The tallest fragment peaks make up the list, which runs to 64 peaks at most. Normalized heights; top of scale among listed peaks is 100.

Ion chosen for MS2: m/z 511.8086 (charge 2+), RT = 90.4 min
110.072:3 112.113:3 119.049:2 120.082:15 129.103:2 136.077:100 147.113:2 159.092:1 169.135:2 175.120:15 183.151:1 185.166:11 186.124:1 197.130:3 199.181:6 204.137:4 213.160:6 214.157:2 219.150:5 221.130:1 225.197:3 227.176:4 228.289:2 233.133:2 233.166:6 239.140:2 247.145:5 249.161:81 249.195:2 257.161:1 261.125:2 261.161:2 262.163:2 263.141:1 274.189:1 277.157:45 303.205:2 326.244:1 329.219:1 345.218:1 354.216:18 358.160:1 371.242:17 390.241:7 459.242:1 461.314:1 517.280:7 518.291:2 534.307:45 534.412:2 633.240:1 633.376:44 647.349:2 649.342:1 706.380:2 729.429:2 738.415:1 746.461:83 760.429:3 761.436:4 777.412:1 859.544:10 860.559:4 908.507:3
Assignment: YLLVYPVR
Match confidence: confident
Mods: none | Chemical formula: C51H79N11O11 | Calculated monoisotopic mass: 1021.5961 Da | Error: +6.4 ppm | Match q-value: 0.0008
Peak assignments:
110.072 3 unknown
112.113 3 unknown
119.049 2 unknown
120.082 15 unknown
129.103 2 unknown
136.077 100 immonium Y
147.113 2 unknown
159.092 1 unknown
169.135 2 int(PV-CO)
175.120 15 y1
183.151 1 unknown
185.166 11 int(LV-CO)
186.124 1 unknown
197.130 3 int(PV)
199.181 6 int(LL-CO)
204.137 4 unknown
213.160 6 int(LV)
214.157 2 unknown
219.150 5 unknown
221.130 1 unknown
225.197 3 unknown
227.176 4 int(LL)
228.289 2 unknown
233.133 2 unknown
233.166 6 unknown
239.140 2 unknown
247.145 5 unknown
249.161 81 a2
249.195 2 unknown
257.161 1 y2-NH3
261.125 2 int(YP)
261.161 2 unknown
262.163 2 unknown
263.141 1 int(VY)
274.189 1 y2
277.157 45 b2
303.205 2 unknown
326.244 1 int(LLV)
329.219 1 unknown
345.218 1 unknown
354.216 18 y3-NH3
358.160 1 unknown
371.242 17 y3
390.241 7 b3
459.242 1 unknown
461.314 1 unknown
517.280 7 y4-NH3
518.291 2 unknown
534.307 45 y4
534.412 2 unknown
633.240 1 unknown
633.376 44 y5
647.349 2 unknown
649.342 1 unknown
706.380 2 unknown
729.429 2 y6-NH3
738.415 1 unknown
746.461 83 y6
760.429 3 unknown
761.436 4 unknown
777.412 1 unknown
859.544 10 y7
860.559 4 unknown
908.507 3 unknown

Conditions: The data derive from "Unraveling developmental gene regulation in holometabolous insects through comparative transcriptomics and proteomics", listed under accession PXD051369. organism=Bombyx mori. Sample conditions: material: whole animal; time: egg, freshly laid (white); stage: egg. The digest was prepared with trypsin. For these measurements the instrument was Orbitrap Exploris 480 and fragmentation was done by HCD.